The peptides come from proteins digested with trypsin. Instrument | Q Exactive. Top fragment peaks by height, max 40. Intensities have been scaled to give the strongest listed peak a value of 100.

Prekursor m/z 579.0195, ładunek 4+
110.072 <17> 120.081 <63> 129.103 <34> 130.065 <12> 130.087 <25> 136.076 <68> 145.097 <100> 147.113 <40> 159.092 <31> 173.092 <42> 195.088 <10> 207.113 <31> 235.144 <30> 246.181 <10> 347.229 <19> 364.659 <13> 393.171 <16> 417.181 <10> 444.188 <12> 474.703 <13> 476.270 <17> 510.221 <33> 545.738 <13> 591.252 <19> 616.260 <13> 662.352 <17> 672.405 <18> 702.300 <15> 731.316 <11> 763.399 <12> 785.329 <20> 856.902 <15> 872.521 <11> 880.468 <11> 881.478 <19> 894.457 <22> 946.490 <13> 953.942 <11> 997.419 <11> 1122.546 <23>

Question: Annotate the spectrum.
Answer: imm. H 110.07, imm. F 120.08, y1-H2O+ 129.10, y1-NH3+ 130.09, imm. Y 136.08, a2+ 145.10, y1+ 147.11, imm. W 159.09, b2+ 173.09, internal GH 195.09, y2+ 246.18, y3+ 347.23, internal GRDD 444.19, y4+ 476.27, y5+ 662.35, b13++ 702.30, y6+ 763.40, y14++ 856.90, y16++ 953.94, y9+ 1122.55

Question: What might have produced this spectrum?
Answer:
1. TAAYGHFGRDDPDFTWETVK	confident, 99%

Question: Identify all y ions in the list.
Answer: y1, y2, y3, y4, y5, y6, y9, y14 and y16.

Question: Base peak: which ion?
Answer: m/z 145.097 is identified as a2+, representing the first 2 residues (TA), charge 1+, minus CO.

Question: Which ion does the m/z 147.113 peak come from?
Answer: The ion at m/z 147.113 is y1+, corresponding to the last residue (K), charge 1+.

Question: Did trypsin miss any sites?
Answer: The count is 1, after R9.